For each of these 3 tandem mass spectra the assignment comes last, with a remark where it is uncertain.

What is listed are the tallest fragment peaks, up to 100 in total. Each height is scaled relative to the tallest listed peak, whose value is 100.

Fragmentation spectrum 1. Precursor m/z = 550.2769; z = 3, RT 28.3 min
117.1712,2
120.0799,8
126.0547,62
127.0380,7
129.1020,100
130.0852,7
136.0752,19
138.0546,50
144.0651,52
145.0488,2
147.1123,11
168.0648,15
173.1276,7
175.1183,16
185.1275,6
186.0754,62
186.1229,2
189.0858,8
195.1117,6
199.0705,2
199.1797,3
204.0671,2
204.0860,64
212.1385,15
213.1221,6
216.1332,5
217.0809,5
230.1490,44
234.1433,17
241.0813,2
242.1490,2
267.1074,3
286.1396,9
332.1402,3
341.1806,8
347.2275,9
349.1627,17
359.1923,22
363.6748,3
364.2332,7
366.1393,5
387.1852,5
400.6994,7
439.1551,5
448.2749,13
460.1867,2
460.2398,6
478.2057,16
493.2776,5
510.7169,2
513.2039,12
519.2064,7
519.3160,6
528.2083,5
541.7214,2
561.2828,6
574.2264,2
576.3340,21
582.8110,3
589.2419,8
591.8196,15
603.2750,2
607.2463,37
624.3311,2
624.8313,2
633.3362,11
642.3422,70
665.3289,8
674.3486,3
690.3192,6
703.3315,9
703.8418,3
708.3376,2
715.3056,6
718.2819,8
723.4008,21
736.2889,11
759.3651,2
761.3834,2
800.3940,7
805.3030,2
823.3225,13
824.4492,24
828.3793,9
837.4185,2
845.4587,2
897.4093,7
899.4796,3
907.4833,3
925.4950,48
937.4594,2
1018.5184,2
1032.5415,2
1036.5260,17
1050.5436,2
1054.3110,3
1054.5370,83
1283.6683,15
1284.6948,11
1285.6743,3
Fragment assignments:
120.0799	Imm-F
129.1020	y1-H2O
130.0852	y1-NH3
138.0546	ox HexNAc fragment
144.0651	ox HexNAc fragment
147.1123	y1
168.0648	ox HexNAc-2H2O
186.0754	ox HexNAc-H2O
204.0860	ox HexNAc
212.1385	b2-H2O
213.1221	b2-NH3
216.1332	y2-H2O
230.1490	b2
234.1433	y2
341.1806	b3-H2O
347.2275	y3
359.1923	b3
366.1393	ox HexHexNAc
448.2749	y4
460.2398	b4
519.3160	y5
561.2828	b5
576.3340	y6
582.8110	y11-H2O^2
591.8196	y11^2
642.3422	Y0^2
723.4008	y7
824.4492	y8
907.4833	y9-H2O
925.4950	y9
937.4594	b9
1032.5415	b10-H2O
1036.5260	y10-H2O
1050.5436	b10
1054.5370	y10
1283.6683	Y0
First choice: TKETTFGATLSK with O-linked sugar of composition HexNAc1Hex1 (+365.132 Da); the site is not settled, probability 0.90

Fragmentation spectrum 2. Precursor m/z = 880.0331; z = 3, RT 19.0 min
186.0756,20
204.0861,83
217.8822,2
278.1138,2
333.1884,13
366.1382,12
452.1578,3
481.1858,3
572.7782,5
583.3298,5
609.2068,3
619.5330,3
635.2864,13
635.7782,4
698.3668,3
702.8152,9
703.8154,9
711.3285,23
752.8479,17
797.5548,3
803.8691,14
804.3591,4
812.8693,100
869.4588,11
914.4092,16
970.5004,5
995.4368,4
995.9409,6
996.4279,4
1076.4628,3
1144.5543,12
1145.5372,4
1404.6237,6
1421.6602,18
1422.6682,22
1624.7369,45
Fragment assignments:
186.0756	ox HexNAc-H2O
204.0861	ox HexNAc
278.1138	b2
333.1884	y3
366.1382	ox HexHexNAc
452.1578	b3
572.7782	y10^2
583.3298	y5
711.3285	Y0^2
812.8693	Y1^2
869.4588	y8
914.4092	Y2^2
970.5004	y9
995.4368	Y3^2
995.9409	Y3^2 iso1
1076.4628	Y4^2
1144.5543	y10
1421.6602	Y0
1422.6682	Y0 iso1
1624.7369	Y1
First choice: YN(+1216.42)C(+71.04)TATNHIGTR, probability 0.90
Molecular formula: C104H168N22O55S
Matched intensity: 80%
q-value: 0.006
Order taken from the database: Y1-N2, A5-N7, H8-I9, G10-R12

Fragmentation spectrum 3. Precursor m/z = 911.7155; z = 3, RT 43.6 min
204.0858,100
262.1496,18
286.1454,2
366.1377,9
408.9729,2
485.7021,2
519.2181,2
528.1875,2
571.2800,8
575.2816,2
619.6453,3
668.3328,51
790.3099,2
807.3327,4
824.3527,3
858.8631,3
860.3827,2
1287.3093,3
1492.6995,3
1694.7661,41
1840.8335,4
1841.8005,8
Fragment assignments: no ion series assigned
First choice: none found

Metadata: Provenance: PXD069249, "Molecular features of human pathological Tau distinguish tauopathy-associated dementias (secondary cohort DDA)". This sample is of Homo sapiens origin. Protease: trypsin. Recorded with HCD fragmentation (instrument: Q Exactive HF).